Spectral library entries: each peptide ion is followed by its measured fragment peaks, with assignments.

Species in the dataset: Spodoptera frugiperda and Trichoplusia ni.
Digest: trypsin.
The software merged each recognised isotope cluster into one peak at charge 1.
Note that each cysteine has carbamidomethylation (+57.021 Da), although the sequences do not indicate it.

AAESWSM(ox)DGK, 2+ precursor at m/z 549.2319
m/z=129.103, I=0.551 (y1-H2O+)
m/z=130.065, I=0.021
m/z=143.070, I=0.022
m/z=143.082, I=0.474 (b2+)
m/z=147.113, I=0.033 (y1+)
m/z=159.092, I=0.140 (imm W)
m/z=173.092, I=0.034 (internal AE-CO)
m/z=175.120, I=0.026
m/z=187.088, I=0.026
m/z=199.072, I=0.029
m/z=199.180, I=0.136
m/z=201.088, I=0.088 (internal AE)
m/z=204.134, I=0.101 (y2+)
m/z=242.186, I=0.068
m/z=244.128, I=0.026 (a3+)
m/z=246.125, I=0.018 (internal SW-CO)
m/z=252.293, I=0.018
m/z=263.068, I=0.019 (internal M(ox)D)
m/z=272.124, I=0.100 (b3+)
m/z=274.117, I=0.025 (internal SW)
m/z=288.122, I=0.029 (internal AES)
m/z=293.892, I=0.020
m/z=319.161, I=0.118 (y3+)
m/z=341.141, I=0.018 (b4-H2O+)
m/z=356.505, I=0.018
m/z=358.208, I=0.140
m/z=359.156, I=0.034 (b4+)
m/z=361.645, I=0.035 (y6-NH3++)
m/z=370.155, I=0.025 (y6++)
m/z=370.662, I=0.020
m/z=371.242, I=0.026
m/z=371.688, I=0.036
m/z=385.167, I=0.019
m/z=402.199, I=0.028 (y4-CH4SO+)
m/z=427.228, I=0.028
m/z=459.255, I=0.032
m/z=460.181, I=0.023
m/z=460.684, I=0.026
m/z=466.195, I=0.097 (y4+)
m/z=489.230, I=0.165 (y5-CH4SO+)
m/z=490.081, I=0.019
m/z=513.264, I=0.019
m/z=553.229, I=0.545 (y5+)
m/z=601.200, I=0.020
m/z=645.327, I=0.034
m/z=662.270, I=0.036
m/z=675.308, I=0.135 (y6-CH4SO+)
m/z=724.358, I=0.034
m/z=725.360, I=0.056
m/z=739.308, I=0.426 (y6+)
m/z=742.375, I=1.000
m/z=744.366, I=0.033
m/z=762.343, I=0.317 (y7-CH4SO+)
m/z=808.343, I=0.031
m/z=826.340, I=0.659 (y7+)
m/z=855.378, I=0.026
m/z=870.470, I=0.370
m/z=873.374, I=0.090
m/z=891.386, I=0.198 (y8-CH4SO+)
m/z=937.363, I=0.180 (y8-H2O+)
m/z=955.383, I=0.419 (y8+)
m/z=1026.417, I=0.030 (y9+)
m/z=1032.504, I=0.211
m/z=1096.513, I=0.506
Reliability: 99%

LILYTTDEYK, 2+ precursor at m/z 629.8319
m/z=129.103, I=0.011 (y1-H2O+)
m/z=136.076, I=0.045 (imm Y)
m/z=147.113, I=0.019 (y1+)
m/z=199.181, I=0.634 (a2+)
m/z=227.176, I=0.372 (b2+)
m/z=245.077, I=0.011 (internal DE)
m/z=249.160, I=0.075 (internal LY-CO)
m/z=265.120, I=0.015 (internal YT)
m/z=277.155, I=0.041 (internal LY)
m/z=310.176, I=0.086 (y2+)
m/z=318.129, I=0.014 (internal TTD)
m/z=340.260, I=0.059 (b3+)
m/z=346.125, I=0.023 (internal TDE)
m/z=378.203, I=0.016 (internal LYT)
m/z=408.142, I=0.013 (internal DEY)
m/z=421.209, I=0.041 (y3-H2O+)
m/z=439.218, I=0.057 (y3+)
m/z=447.173, I=0.038 (internal TTDE)
m/z=481.193, I=0.023 (internal YTTD)
m/z=509.189, I=0.012 (internal TDEY)
m/z=554.247, I=0.064 (y4+)
m/z=564.217, I=0.011
m/z=574.216, I=0.012
m/z=576.268, I=0.011
m/z=582.243, I=0.022
m/z=592.226, I=0.025
m/z=594.281, I=0.016
m/z=610.236, I=0.041
m/z=637.283, I=0.012 (y5-H2O+)
m/z=655.294, I=0.119 (y5+)
m/z=687.297, I=0.014
m/z=695.322, I=0.012
m/z=705.310, I=0.028
m/z=723.319, I=0.036
m/z=738.334, I=0.021 (y6-H2O+)
m/z=755.293, I=0.011
m/z=756.342, I=0.394 (y6+)
m/z=773.300, I=0.016
m/z=868.375, I=0.014
m/z=886.380, I=0.016
m/z=901.396, I=0.048 (y7-H2O+)
m/z=919.406, I=0.566 (y7+)
m/z=1014.481, I=0.092 (y8-H2O+)
m/z=1032.490, I=1.000 (y8+)
m/z=1034.484, I=0.011
m/z=1145.574, I=0.080 (y9+)
Reliability: 99%

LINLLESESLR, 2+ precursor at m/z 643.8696
m/z=136.076, I=0.011
m/z=175.119, I=0.055 (y1+)
m/z=178.235, I=0.031
m/z=183.113, I=0.010
m/z=199.181, I=0.402 (a2+)
m/z=200.140, I=0.135 (internal IN-CO)
m/z=227.176, I=0.166 (b2+)
m/z=228.134, I=0.100 (internal IN)
m/z=267.244, I=0.010
m/z=341.219, I=0.414 (b3+)
m/z=369.215, I=0.010
m/z=375.236, I=0.054 (y3+)
m/z=408.198, I=0.021
m/z=409.282, I=0.037
m/z=426.307, I=0.050 (a4+)
m/z=454.303, I=0.075 (b4+)
m/z=504.281, I=0.033 (y4+)
m/z=517.272, I=0.010
m/z=522.368, I=0.021
m/z=591.310, I=0.239 (y5+)
m/z=702.343, I=0.036 (y6-H2O+)
m/z=720.353, I=0.570 (y6+)
m/z=776.375, I=0.031
m/z=833.438, I=0.748 (y7+)
m/z=946.523, I=0.325 (y8+)
m/z=956.503, I=0.022
m/z=1024.495, I=0.020
m/z=1042.543, I=0.025
m/z=1043.534, I=0.098 (y9-NH3+)
m/z=1060.565, I=1.000 (y9+)
m/z=1071.534, I=0.033
m/z=1156.612, I=0.010 (y10-NH3+)
m/z=1173.662, I=0.049
m/z=1184.603, I=0.039
Reliability: 99%

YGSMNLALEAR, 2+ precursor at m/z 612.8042
m/z=120.081, I=0.861
m/z=129.102, I=0.050
m/z=129.162, I=0.036
m/z=131.082, I=0.081
m/z=136.076, I=0.327 (imm Y)
m/z=142.930, I=0.036
m/z=143.081, I=0.065
m/z=147.113, I=0.056
m/z=147.388, I=0.071
m/z=147.400, I=0.249
m/z=147.424, I=0.066
m/z=159.076, I=0.224
m/z=165.665, I=0.047
m/z=175.119, I=0.098 (y1+)
m/z=180.907, I=0.048
m/z=183.749, I=0.045
m/z=187.106, I=0.046
m/z=207.112, I=0.062
m/z=221.090, I=0.222 (b2+)
m/z=235.108, I=0.064
m/z=246.156, I=0.098 (y2+)
m/z=248.160, I=0.100
m/z=263.103, I=0.237
m/z=288.136, I=0.062
m/z=290.112, I=0.045 (b3-H2O+)
m/z=308.124, I=0.084 (b3+)
m/z=316.150, I=0.055
m/z=325.705, I=0.047
m/z=350.135, I=0.066
m/z=356.072, I=0.317
m/z=357.066, I=0.340
m/z=358.067, I=0.378
m/z=361.243, I=0.072
m/z=409.241, I=0.057
m/z=409.733, I=0.056
m/z=421.172, I=0.101
m/z=488.282, I=0.211 (y4+)
m/z=559.321, I=0.435 (y5+)
m/z=576.298, I=0.057
m/z=619.328, I=0.092
m/z=672.406, I=0.080 (y6+)
m/z=706.361, I=0.813
m/z=720.415, I=0.055
m/z=731.441, I=0.058
m/z=746.390, I=0.057
m/z=786.439, I=0.512 (y7+)
m/z=805.428, I=0.443
m/z=817.470, I=0.496
m/z=917.498, I=0.075 (y8+)
m/z=920.458, I=1.000
m/z=932.462, I=0.056
m/z=1061.547, I=0.361 (y10+)
m/z=1063.528, I=0.061
m/z=1067.524, I=0.226
m/z=1161.606, I=0.065
Reliability: 99%

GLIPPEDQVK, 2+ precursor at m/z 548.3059
m/z=110.072, I=0.264
m/z=120.081, I=1.000
m/z=129.102, I=0.471 (y1-H2O+)
m/z=130.086, I=0.140 (y1-NH3+)
m/z=136.076, I=0.124
m/z=143.118, I=0.160 (a2+)
m/z=146.060, I=0.036
m/z=147.113, I=0.201 (y1+)
m/z=157.133, I=0.034
m/z=158.093, I=0.041
m/z=166.061, I=0.081
m/z=169.133, I=0.040
m/z=171.113, I=0.134 (b2+)
m/z=171.149, I=0.043
m/z=174.055, I=0.120
m/z=175.119, I=0.183
m/z=183.055, I=0.035
m/z=183.149, I=0.057
m/z=186.124, I=0.043
m/z=191.118, I=0.043
m/z=199.180, I=0.049
m/z=201.123, I=0.060
m/z=217.098, I=0.106
m/z=218.150, I=0.035
m/z=223.156, I=0.037
m/z=226.119, I=0.056
m/z=227.102, I=0.037
m/z=228.134, I=0.034
m/z=229.117, I=0.047
m/z=230.077, I=0.062
m/z=233.131, I=0.036
m/z=235.107, I=0.103
m/z=237.135, I=0.038
m/z=243.146, I=0.035
m/z=244.129, I=0.041
m/z=244.166, I=0.061
m/z=251.150, I=0.121
m/z=261.154, I=0.143
m/z=263.103, I=0.087
m/z=322.187, I=0.090
m/z=340.140, I=0.039
m/z=344.144, I=0.049
m/z=345.102, I=0.049
m/z=350.219, I=0.050
m/z=357.212, I=0.032 (y3-NH3+)
m/z=374.171, I=0.032
m/z=374.240, I=0.097 (y3+)
m/z=384.130, I=0.081
m/z=439.181, I=0.113 (internal PPED)
m/z=458.187, I=0.048
m/z=470.186, I=0.046 (internal PEDQ)
m/z=486.306, I=0.035
m/z=489.267, I=0.108 (y4+)
m/z=567.240, I=0.100 (internal PPEDQ)
m/z=569.255, I=0.046 (internal PEDQV)
m/z=602.349, I=0.043
m/z=618.306, I=0.040 (y5+)
m/z=638.315, I=0.071
m/z=666.309, I=0.095 (internal PPEDQV)
m/z=684.320, I=0.039
m/z=688.362, I=0.059
m/z=715.362, I=0.480 (y6+)
m/z=794.404, I=0.038 (y7-H2O+)
m/z=812.414, I=0.863 (y7+)
Reliability: 99%